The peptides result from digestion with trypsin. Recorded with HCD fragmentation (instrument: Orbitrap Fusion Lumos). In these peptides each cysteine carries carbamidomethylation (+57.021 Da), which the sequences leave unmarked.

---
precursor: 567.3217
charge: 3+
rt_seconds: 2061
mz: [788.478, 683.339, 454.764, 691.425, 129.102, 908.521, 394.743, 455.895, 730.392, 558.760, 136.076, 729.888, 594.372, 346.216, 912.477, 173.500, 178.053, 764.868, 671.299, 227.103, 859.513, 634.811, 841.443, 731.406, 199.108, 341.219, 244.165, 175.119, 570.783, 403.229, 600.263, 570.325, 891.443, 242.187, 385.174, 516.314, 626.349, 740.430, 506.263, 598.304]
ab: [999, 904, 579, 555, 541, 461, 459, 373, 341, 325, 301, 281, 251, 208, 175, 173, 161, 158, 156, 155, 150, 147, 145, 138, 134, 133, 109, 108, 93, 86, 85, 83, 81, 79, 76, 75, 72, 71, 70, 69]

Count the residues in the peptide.
Peptide length = 16 residues.

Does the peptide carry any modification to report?
No reportable modification.

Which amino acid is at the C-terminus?
Lysine, K.

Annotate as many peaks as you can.
244.17: y2 +PK
341.22: y3 +P
594.37: y5 +PR
691.43: y6 +P
346.22: y6^2
788.48: y7 +P
394.74: y7^2
859.51: y8 +A
729.89: y14^2
242.19: b2 +KL
626.35: b6
841.44: b8 +SQ
912.48: b9 +A
129.10: y1-H2O
385.17: int PASE
600.26: int PASESQ
730.39: y14^2 13C

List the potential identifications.
KLPASESQAPPPRPPK
Match confidence: very high, 99%